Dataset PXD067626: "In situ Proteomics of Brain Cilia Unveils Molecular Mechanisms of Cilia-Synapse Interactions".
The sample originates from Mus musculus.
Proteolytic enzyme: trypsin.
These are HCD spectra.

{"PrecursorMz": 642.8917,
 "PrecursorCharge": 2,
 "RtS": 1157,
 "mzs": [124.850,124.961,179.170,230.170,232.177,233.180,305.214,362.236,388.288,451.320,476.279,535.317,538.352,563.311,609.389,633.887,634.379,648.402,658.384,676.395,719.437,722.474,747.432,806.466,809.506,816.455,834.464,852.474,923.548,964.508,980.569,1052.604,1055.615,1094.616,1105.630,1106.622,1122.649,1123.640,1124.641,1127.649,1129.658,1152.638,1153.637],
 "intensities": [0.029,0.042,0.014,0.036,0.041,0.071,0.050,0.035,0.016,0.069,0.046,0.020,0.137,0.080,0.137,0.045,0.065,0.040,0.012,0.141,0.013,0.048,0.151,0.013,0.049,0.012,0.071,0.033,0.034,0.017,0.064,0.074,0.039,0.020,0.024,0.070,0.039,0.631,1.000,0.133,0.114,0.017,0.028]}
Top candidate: (tmtpro)-GNSLASK(tmtpro), confident, 99%
Formula: C43[13C]14H99N11[15N]4O17; Mass error: -0.5 ppm; Cleavages seen: 6 of 6; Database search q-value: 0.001; Precursor neutral mass: 1283.769 Da
Matched peaks: 305.214 is intact tag, 362.236 is b1, 451.320 is y1, 476.279 is b2, 535.317 is a3, 538.352 is y2, 563.311 is b3, 609.389 is y3, 633.887 is precursor-H2O^2+, 634.379 is precursor-NH3^2+, 648.402 is a4, 658.384 is b4-H2O, 676.395 is b4, 719.437 is a5, 722.474 is y4, 747.432 is b5, 806.466 is a6, 809.506 is y5, 816.455 is b6-H2O, 834.464 is b6, 923.548 is y6